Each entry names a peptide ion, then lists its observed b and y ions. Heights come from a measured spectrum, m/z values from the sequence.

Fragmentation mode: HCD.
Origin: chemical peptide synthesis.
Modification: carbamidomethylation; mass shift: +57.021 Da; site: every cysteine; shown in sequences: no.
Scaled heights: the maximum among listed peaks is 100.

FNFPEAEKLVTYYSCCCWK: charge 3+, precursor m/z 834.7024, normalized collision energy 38
147.113 [20] (y1) / 262.119 [100] (b2) / 327.130 [3] (y4(2+))
333.192 [13] (y2) / 409.187 [9] (b3) / 493.223 [20] (y3)
653.253 [20] (y4) / 813.284 [18] (y5) / 900.316 [41] (y6)
1063.379 [25] (y7) / 1226.443 [14] (y8) / 1327.490 [14] (y9)
1426.559 [10] (y10)

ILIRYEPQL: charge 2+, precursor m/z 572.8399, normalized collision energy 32
132.102 [9] (y1) / 227.175 [21] (b2) / 260.160 [4] (y2)
330.216 [1] (b5(2+)) / 340.259 [1] (b3) / 357.213 [21] (y3)
394.737 [7] (b6(2+)) / 443.263 [4] (b7(2+)) / 486.256 [1] (y4)
496.361 [10] (b4) / 507.293 [1] (b8(2+)) / 659.424 [3] (b5)
788.466 [100] (b6) / 805.420 [6] (y6) / 885.519 [8] (b7)
918.504 [26] (y7) / 1013.578 [18] (b8) / 1031.588 [8] (y8)

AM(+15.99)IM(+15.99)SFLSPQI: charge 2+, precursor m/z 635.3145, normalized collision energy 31
132.102 [12] (y1) / 219.080 [18] (b2) / 260.160 [16] (y2)
332.164 [13] (b3) / 357.213 [100] (y3) / 444.245 [25] (y4)
479.199 [12] (b4) / 566.231 [12] (b5) / 713.300 [17] (b6)
826.384 [13] (b7) / 913.416 [15] (b8)

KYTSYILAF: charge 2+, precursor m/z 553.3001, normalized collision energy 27
166.086 [100] (y1) / 237.123 [51] (y2) / 435.242 [9] (b7(2+))
470.761 [6] (b8(2+)) / 643.309 [10] (b5) / 756.393 [56] (b6)
869.477 [64] (b7) / 940.514 [42] (b8)

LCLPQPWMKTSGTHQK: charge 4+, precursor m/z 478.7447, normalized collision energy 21
147.113 [2] (y1) / 274.122 [41] (b2) / 387.206 [28] (b3)
434.220 [31] (y11(3+)) / 484.259 [6] (b4) / 509.258 [84] (y13(3+))
509.261 [84] (y9(2+)) / 546.952 [74] (y14(3+)) / 600.296 [11] (y15(3+))
602.301 [10] (y10(2+)) / 612.317 [7] (b5) / 650.827 [100] (y11(2+))
714.856 [2] (y12(2+)) / 758.379 [2] (y7) / 763.383 [23] (y13(2+))
1017.515 [2] (y9)

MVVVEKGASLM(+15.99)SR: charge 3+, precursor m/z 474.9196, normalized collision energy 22
175.119 [1] (y1) / 205.097 [1] (y3(2+)) / 231.116 [18] (b2)
262.151 [1] (y2) / 305.155 [1] (y5(2+)) / 330.185 [3] (b3)
340.673 [1] (y6(2+)) / 407.728 [1] (b8(2+)) / 409.186 [1] (y3)
429.253 [1] (b4) / 433.232 [3] (y8(2+)) / 451.244 [1] (b9(2+))
497.753 [8] (y9(2+)) / 522.270 [1] (y4) / 547.287 [19] (y10(2+))
596.821 [100] (y11(2+)) / 609.302 [1] (y5) / 646.356 [21] (y12(2+))
680.340 [1] (y6) / 737.361 [4] (y7) / 865.456 [1] (y8)
994.499 [1] (y9)

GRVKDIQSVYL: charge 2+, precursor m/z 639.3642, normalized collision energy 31
132.102 [6] (y1) / 214.130 [6] (b2) / 295.165 [100] (y2)
313.198 [7] (b3) / 335.206 [4] (b6(2+)) / 394.234 [4] (y3)
399.235 [17] (b7(2+)) / 441.293 [8] (b4) / 442.751 [27] (b8(2+))
481.266 [6] (y4) / 492.285 [39] (b9(2+)) / 556.320 [42] (b5)
573.817 [10] (b10(2+)) / 669.404 [20] (b6) / 797.463 [52] (b7)
884.495 [31] (b8) / 965.530 [9] (y8) / 983.563 [86] (b9)
1146.627 [6] (b10)

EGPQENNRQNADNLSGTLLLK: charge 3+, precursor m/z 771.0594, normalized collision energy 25
147.113 [18] (y1) / 260.197 [14] (y2) / 412.183 [9] (b4)
527.239 [8] (b9(2+)) / 584.260 [9] (b10(2+)) / 619.779 [8] (b11(2+))
644.434 [29] (y6) / 677.293 [10] (b12(2+)) / 731.466 [100] (y7)
734.314 [13] (b13(2+)) / 790.856 [18] (b14(2+)) / 828.955 [27] (y15(2+))
844.550 [31] (y8) / 885.977 [85] (y16(2+)) / 950.498 [14] (y17(2+))
958.593 [24] (y9) / 1073.620 [27] (y10) / 1144.657 [16] (y11)

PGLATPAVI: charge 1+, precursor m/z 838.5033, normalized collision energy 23
155.081 [1] (b2) / 231.170 [2] (y2) / 268.166 [10] (b3)
339.203 [9] (b4) / 399.260 [53] (y4) / 440.250 [99] (b5)
500.308 [18] (y5) / 537.303 [4] (b6) / 571.345 [3] (y6)
608.340 [20] (b7) / 684.429 [1] (y7) / 707.409 [100] (b8)